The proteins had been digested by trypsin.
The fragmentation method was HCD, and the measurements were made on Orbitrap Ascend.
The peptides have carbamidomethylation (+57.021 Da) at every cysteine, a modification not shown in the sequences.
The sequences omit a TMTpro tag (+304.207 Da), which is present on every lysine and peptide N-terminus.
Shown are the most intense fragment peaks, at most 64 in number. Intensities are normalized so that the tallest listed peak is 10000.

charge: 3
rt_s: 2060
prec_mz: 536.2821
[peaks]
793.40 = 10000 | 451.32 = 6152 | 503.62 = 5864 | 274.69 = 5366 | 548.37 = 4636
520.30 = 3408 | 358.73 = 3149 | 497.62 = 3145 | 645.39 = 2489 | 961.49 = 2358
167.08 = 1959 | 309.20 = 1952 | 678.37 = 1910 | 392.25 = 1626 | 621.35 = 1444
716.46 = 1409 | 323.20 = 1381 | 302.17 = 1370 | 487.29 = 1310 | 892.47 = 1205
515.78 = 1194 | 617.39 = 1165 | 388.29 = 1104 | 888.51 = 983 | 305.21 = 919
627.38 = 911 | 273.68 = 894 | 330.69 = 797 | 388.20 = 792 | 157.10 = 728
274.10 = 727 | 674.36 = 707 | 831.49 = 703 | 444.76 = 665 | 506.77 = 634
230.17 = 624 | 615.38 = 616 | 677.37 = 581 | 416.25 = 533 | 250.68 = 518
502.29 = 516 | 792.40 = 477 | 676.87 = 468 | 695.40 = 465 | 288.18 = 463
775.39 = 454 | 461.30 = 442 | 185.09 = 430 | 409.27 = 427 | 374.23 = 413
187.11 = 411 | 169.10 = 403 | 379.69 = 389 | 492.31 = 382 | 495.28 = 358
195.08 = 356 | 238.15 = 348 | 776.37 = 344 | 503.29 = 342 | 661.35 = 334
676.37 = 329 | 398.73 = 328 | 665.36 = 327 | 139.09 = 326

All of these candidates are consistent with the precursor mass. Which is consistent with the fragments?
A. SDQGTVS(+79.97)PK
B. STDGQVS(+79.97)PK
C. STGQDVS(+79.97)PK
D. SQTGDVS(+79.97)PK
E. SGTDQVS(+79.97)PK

D fits best.

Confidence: almost certain
Assignments: 451.32 (y1); 548.37 (y2); 274.69 (y2²⁺); 392.25 (b1); 520.30 (b2); 621.35 (b3); 678.37 (b4); 793.40 (b5); 892.47 (b6); 617.39 (y3-H3PO4); 309.20 (y3-H3PO4²⁺); 716.46 (y4-H3PO4); 358.73 (y4-H3PO4²⁺); 831.49 (y5-H3PO4); 416.25 (y5-H3PO4²⁺); 888.51 (y6-H3PO4); 444.76 (y6-H3PO4²⁺); 495.28 (y7-H3PO4²⁺); 502.29 (b2-H2O); 661.35 (b4-NH3); 775.39 (b5-H2O); 776.37 (b5-NH3); 961.49 (b7-H3PO4); 492.31 (a2); 503.62 (precursor-H3PO4³⁺); 274.10 (int TGD); 305.21 (tag ion)